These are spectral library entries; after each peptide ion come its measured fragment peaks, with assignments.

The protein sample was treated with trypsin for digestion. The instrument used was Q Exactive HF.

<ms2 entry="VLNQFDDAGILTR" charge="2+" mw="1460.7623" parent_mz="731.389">
<mz>101.071 110.072 115.050 120.081 129.102 132.077 136.075 147.112 175.119 185.130 185.165 199.179 202.081 211.108 211.144 213.160 225.098 226.082 228.134 243.109 243.135 262.150 276.166 327.203 344.230 356.194 389.251 390.175 455.260 502.336 557.307 559.293 559.361 559.785 560.357 602.346 607.792 616.795 618.291 630.394 706.845 726.672 745.421 802.471 860.446 869.466 870.452 882.442 949.548 1007.514 1017.500 1048.589 1117.561 1118.559 1135.574 1137.556 1144.600 1145.577 1146.562 1169.684 1215.582 1232.583 1249.620 1374.676</mz>
<RelativeIntensity>7.1 19.0 3.8 23.6 24.2 18.8 8.2 8.1 17.3 4.0 53.4 4.1 7.4 3.8 3.8 30.8 4.7 14.2 6.1 32.0 4.1 7.3 11.3 12.5 11.6 4.8 26.3 9.4 6.3 6.4 3.9 4.2 28.1 7.5 5.9 6.6 14.0 3.8 6.9 44.6 5.7 3.9 36.6 8.4 75.8 5.7 4.1 4.2 6.5 100.0 6.3 4.3 5.4 15.3 23.7 4.8 4.2 7.3 4.4 4.1 4.0 10.5 29.8 5.0</RelativeIntensity>
<ion>"immonium Q" "" "" "immonium F" "" "" "" "" "y1" "" "a2" "" "" "" "" "b2" "" "" "LN internal" "NQ internal" "" "" "y2" "b3" "" "LNQ internal" "y3" "NQF internal" "b4" "y4" "" "" "y5" "" "" "" "" "y11-NH3++" "" "y6" "" "" "y7" "" "y8" "" "" "" "" "y9" "" "" "y10-H2O" "y10-NH3" "y10" "" "" "" "" "" "" "y11-NH3" "y11" ""</ion>
</ms2>
Confidence: confident, 98%

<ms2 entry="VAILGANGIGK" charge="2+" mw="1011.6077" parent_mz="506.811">
<mz>72.081 74.061 84.045 84.081 86.097 101.071 110.072 120.081 129.102 130.086 136.076 143.118 147.113 157.133 159.076 159.092 171.113 171.129 175.119 185.129 199.180 203.102 204.111 204.134 208.108 227.176 228.136 231.098 239.175 284.196 285.157 298.211 300.131 317.218 326.182 365.216 368.193 369.285 374.241 385.219 396.186 397.282 413.216 437.198 481.277 488.284 498.303 499.918 500.253 500.585 509.272 526.297 559.322 598.333 599.315 616.341 623.280 651.362 680.334 712.400 729.425 780.410 842.510 913.545</mz>
<RelativeIntensity>32.8 4.3 3.5 4.9 100.0 2.7 3.0 7.9 8.8 2.0 3.0 23.6 3.8 6.4 3.1 5.0 44.8 2.5 7.4 3.0 16.7 5.3 1.9 11.6 1.9 6.7 2.0 3.1 12.3 31.1 2.1 1.8 5.9 4.7 2.0 3.5 5.0 3.0 6.4 5.0 5.6 1.8 5.1 3.0 3.5 6.6 2.8 8.7 7.1 4.0 3.0 3.0 6.3 2.2 2.9 83.6 6.0 2.2 3.6 2.5 42.6 2.9 12.7 4.4</RelativeIntensity>
<ion>"immonium V" "" "" "immonium K-NH3" "immonium L/I" "" "" "" "y1-H2O" "y1-NH3" "" "a2" "y1" "AI-CO internal" "" "" "b2" "" "" "AI internal" "IL-CO internal" "" "" "y2" "" "IL internal" "GIG internal" "" "" "b3" "NGI internal" "AIL internal" "GANG internal" "y3" "" "y8++" "" "a4" "y4" "" "" "b4" "" "" "" "y5" "precursor-NH3++" "" "" "" "" "" "y6" "" "y7-NH3" "y7" "" "" "" "y8-NH3" "y8" "" "y9" "y10"</ion>
</ms2>
Confidence: fairly confident, 95%

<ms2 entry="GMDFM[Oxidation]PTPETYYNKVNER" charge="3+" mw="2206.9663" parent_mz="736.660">
<mz>161.075 175.118 189.069 199.107 199.180 207.113 214.086 223.108 225.097 227.174 235.107 304.097 304.161 310.140 363.163 390.195 417.248 467.157 473.248 517.270 534.203 594.299 598.203 606.322 623.328 644.404 645.371 685.333 706.844 728.868 756.366 757.367 759.416 762.364 794.413 805.893 806.395 816.395 829.441 829.935 848.437 866.472 879.408 891.440 901.391 922.477 929.476 930.490 945.500 978.467 994.570 1045.522 1085.533 1092.523 1093.537 1132.538 1145.553 1146.559 1186.586 1244.620 1245.628 1247.655 1412.667 1610.792</mz>
<RelativeIntensity>12.9 33.0 13.6 12.2 23.2 27.6 25.1 8.7 12.6 34.7 30.9 32.4 12.0 9.7 10.6 8.7 8.4 9.4 8.4 12.3 12.4 12.9 8.6 8.9 9.8 10.6 11.0 29.3 100.0 10.4 8.5 22.9 19.0 18.7 11.0 37.8 61.3 17.8 9.2 10.8 9.1 13.8 9.0 9.2 9.2 35.4 11.2 14.9 21.1 11.5 15.9 11.3 15.0 19.6 46.0 17.2 14.9 26.7 17.1 11.3 30.6 8.5 39.1 8.4</RelativeIntensity>
<ion>"a2" "y1" "b2" "" "" "" "" "" "" "" "" "b3" "y2" "" "" "" "" "" "" "y4" "b5-CH4SO" "" "b5" "" "" "" "y5" "" "y11++" "" "" "y12++" "y6" "" "" "y13++" "y13++ isotope" "" "" "" "" "" "y14++" "" "" "y7" "" "" "" "" "" "" "y8" "" "" "" "" "" "y9" "" "" "" "y11" "y13"</ion>
</ms2>
Confidence: confident, 99%

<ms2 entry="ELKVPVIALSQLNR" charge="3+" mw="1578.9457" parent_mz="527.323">
<mz>115.087 120.081 129.102 136.076 141.066 143.081 143.118 157.134 173.129 175.119 176.107 185.129 187.071 197.129 199.181 201.124 216.099 221.129 235.108 244.093 249.125 305.161 311.172 322.187 402.247 413.250 448.233 450.248 452.285 470.297 530.304 537.282 538.281 549.339 589.343 595.302 608.316 609.318 611.328 611.364 617.337 648.409 666.419 679.353 680.354 696.351 713.289 714.302 716.429 730.421 761.493 762.482 767.324 779.505 792.435 793.440 794.440 801.460 824.447 829.520 832.530 850.542 866.457 914.538</mz>
<RelativeIntensity>12.2 52.9 16.8 9.7 7.3 7.4 7.0 15.5 10.8 31.6 9.6 14.5 6.5 7.1 13.6 22.9 12.1 13.5 7.1 8.1 6.9 8.0 8.1 8.2 25.0 7.6 8.4 9.0 10.4 12.0 29.7 27.0 34.8 8.1 7.2 14.9 30.2 42.0 9.3 9.5 100.0 22.2 25.3 49.5 86.7 36.3 7.9 7.9 10.6 43.4 9.5 7.3 8.3 9.3 9.0 12.3 14.1 46.8 6.8 15.7 7.3 14.1 10.4 9.0</RelativeIntensity>
<ion>"" "" "" "" "" "" "" "" "" "y1" "" "" "" "" "" "" "" "" "" "" "" "" "" "" "y3" "" "" "" "b4-H2O" "b4" "y4" "" "" "b5-H2O" "" "" "" "" "" "" "y5" "b6-H2O" "b6" "" "" "" "" "" "" "y6" "b7-H2O" "b7-NH3" "" "b7" "" "" "" "y7" "" "" "b8-H2O" "b8" "" "y8"</ion>
</ms2>
Confidence: confident, 99%

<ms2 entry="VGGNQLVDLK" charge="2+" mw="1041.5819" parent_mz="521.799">
<mz>73.085 84.045 84.081 86.097 87.056 101.071 110.072 120.081 129.102 130.086 136.076 143.118 147.113 149.045 157.097 167.055 175.118 185.165 201.123 214.119 223.064 229.093 242.186 243.108 260.197 281.050 283.049 283.140 288.204 299.062 300.130 301.060 328.162 340.124 346.975 357.152 375.224 417.033 436.182 439.191 453.208 458.710 470.231 474.292 491.225 504.281 507.251 513.784 524.282 535.254 552.277 569.303 587.376 617.363 684.331 697.413 698.410 715.441 730.440 829.480 886.502 926.488 943.521 945.510</mz>
<RelativeIntensity>7.6 15.3 31.0 91.2 11.9 13.0 9.7 14.4 73.9 20.4 15.2 7.8 57.0 7.8 49.4 10.9 17.7 9.6 8.7 14.9 7.4 8.0 9.2 7.2 100.0 7.2 7.0 11.6 13.8 27.9 7.1 29.3 11.7 9.2 8.6 13.7 62.4 9.4 10.4 19.5 8.6 7.6 7.6 53.9 7.2 17.1 9.0 41.8 9.8 12.7 17.0 11.1 44.8 19.6 7.5 7.5 14.8 14.9 7.0 8.5 25.6 11.3 89.0 8.7</RelativeIntensity>
<ion>"" "immonium Q-NH3" "immonium K-NH3" "immonium L/I" "immonium N" "immonium Q" "" "" "a2" "y1-NH3" "" "" "y1" "" "b2" "" "" "" "" "b3" "" "GGN internal" "y2-H2O" "NQ internal" "y2" "" "" "" "" "" "GNQ internal" "" "b4" "" "" "GGNQ internal" "y3" "" "" "b5-NH3" "" "" "" "y4" "" "" "" "" "" "" "b6-NH3" "b6" "y5" "" "" "" "y6-NH3" "y6" "" "y7" "y8" "y9-NH3" "y9" ""</ion>
</ms2>
Confidence: confident, 99%

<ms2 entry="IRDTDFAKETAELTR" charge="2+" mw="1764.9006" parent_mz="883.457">
<mz>129.102 136.075 148.691 156.096 175.119 220.931 228.171 253.165 270.192 288.201 303.712 325.676 358.282 385.218 389.248 504.279 523.305 561.797 577.292 595.301 601.294 666.327 690.376 691.366 782.702 819.418 820.385 853.436 861.444 862.964 865.940 866.437 874.451 874.950 947.510 1076.534 1165.619 1174.039 1377.655 1381.674 1382.684 1478.746 1479.691 1496.701 1498.698</mz>
<RelativeIntensity>14.0 9.0 6.6 5.9 31.9 10.8 8.0 18.0 12.9 7.9 9.2 6.8 6.0 21.1 17.6 6.5 6.2 6.4 6.2 7.7 100.0 9.7 23.0 11.0 12.0 12.4 7.2 18.5 22.5 8.8 10.3 21.3 43.6 76.9 12.0 10.7 86.5 10.6 16.9 8.2 10.5 7.6 8.7 19.6 9.9</RelativeIntensity>
<ion>"" "" "" "" "y1" "" "" "b2-NH3" "b2" "" "" "" "" "b3" "y3" "" "" "" "" "" "b5" "" "y6" "" "" "y7" "" "" "" "" "" "" "precursor-H2O++" "precursor-NH3++" "" "b9" "y10" "" "b12" "y12" "y12 isotope" "" "y13-NH3" "y13" ""</ion>
</ms2>
Confidence: confident, 99%